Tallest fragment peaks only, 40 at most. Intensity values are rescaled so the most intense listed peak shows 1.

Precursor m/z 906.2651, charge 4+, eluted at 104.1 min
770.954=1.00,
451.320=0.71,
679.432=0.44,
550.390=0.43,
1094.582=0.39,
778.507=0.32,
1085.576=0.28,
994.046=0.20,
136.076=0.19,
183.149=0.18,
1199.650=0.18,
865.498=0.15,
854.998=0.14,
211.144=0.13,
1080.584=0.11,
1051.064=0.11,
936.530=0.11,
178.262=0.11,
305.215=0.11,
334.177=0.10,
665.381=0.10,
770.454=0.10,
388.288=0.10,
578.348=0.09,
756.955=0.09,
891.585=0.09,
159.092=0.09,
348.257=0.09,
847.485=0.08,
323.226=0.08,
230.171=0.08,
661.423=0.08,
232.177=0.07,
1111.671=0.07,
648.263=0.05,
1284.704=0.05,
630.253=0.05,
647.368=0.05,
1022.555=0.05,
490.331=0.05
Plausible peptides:
#1 (+304.21)-SSVSLSWGK(+304.21)PAYDGGSPIIGYLVEVK(+304.21) - 99%
Mods: a TMTpro tag on the N-terminus, a TMTpro tag on K9 and a TMTpro tag on K26 | Elemental formula: C149[13C]21H268N32[15N]6O47 | Theoretical neutral mass: 3621.0276 Da | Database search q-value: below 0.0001 | Measured neutral mass: 3621.031 Da | Residues whose order the peaks leave open: S1-V3, L5-S6, W7-K9, P10-A11, P17-I18
Fragment assignments: y1 451.320, y2 550.390, y3 679.432, y4 778.507, y5 891.585, y7 1111.671, b3 578.348, b4 665.381, b6 865.498, b9++ 770.954, b11++ 854.998, b12++ 936.530, b13++ 994.046, b14++ 1022.555, b15++ 1051.064, b16++ 1094.582, b18++ 1199.650, b20++ 1284.704, y3-H2O 661.423, b4-H2O 647.368, b6-H2O 847.485, b16-H2O++ 1085.576, internal PI-CO 183.149, internal PI 211.144, internal IGY 334.177, internal GK(+304.21) 490.331, immonium Y 136.076, immonium W 159.092, cleaved tag 305.215

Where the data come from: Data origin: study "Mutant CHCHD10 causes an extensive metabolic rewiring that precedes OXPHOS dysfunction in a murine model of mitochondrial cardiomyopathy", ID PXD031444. The sample comes from Mus musculus. Sample details: material: heart. The proteins had been digested by trypsin. Setup: Orbitrap Fusion Lumos, HCD.